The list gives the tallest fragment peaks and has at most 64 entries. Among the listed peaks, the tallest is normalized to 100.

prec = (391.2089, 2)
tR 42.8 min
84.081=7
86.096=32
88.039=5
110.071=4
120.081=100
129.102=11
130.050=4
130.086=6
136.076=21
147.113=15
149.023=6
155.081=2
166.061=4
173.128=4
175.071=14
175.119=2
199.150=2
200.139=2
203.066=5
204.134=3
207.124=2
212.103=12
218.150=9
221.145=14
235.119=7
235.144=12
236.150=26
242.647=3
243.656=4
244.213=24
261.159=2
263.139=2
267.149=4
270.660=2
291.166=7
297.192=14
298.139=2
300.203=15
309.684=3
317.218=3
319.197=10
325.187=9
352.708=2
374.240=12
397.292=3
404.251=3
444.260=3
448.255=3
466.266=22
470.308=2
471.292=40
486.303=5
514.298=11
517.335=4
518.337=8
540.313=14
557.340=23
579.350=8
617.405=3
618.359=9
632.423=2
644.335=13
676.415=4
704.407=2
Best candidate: DSIFTAK - 0.99
PTMs: none; Calculated monoisotopic mass: 780.4018 Da; Precursor error: +1.9 ppm; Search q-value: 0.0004; Protein: Myosin heavy chain (EHI_110180, C4LU72); Residues: 1492-1498; Taxon: Entamoeba histolytica; Neutral mass: 780.403 Da
Ion assignments:
y1	147.113
y2	218.150
y3	319.197
y4	466.266
y5	579.350
b2	203.066
y1-H2O	129.102
y1-NH3	130.086
y2-H2O	200.139
y4-H2O	448.255
b3-H2O	298.139
a1	88.039
a2	175.071
K-NH3 immonium	84.081
L/I immonium	86.096
F immonium	120.081

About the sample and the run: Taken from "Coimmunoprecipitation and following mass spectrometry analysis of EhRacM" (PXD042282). The biological material was derived from Entamoeba histolytica HM-1:IMSS. Sample details: strain: HM-1:IMSS; material: trophozoites; genotype: HA-EhRacM overexpression; treatment: DSP crosslinking; medium: BIS medium; extract: anti-HA co-immunoprecipitation eluate. Digest: trypsin. What were the spectra measured on? Orbitrap Fusion Lumos.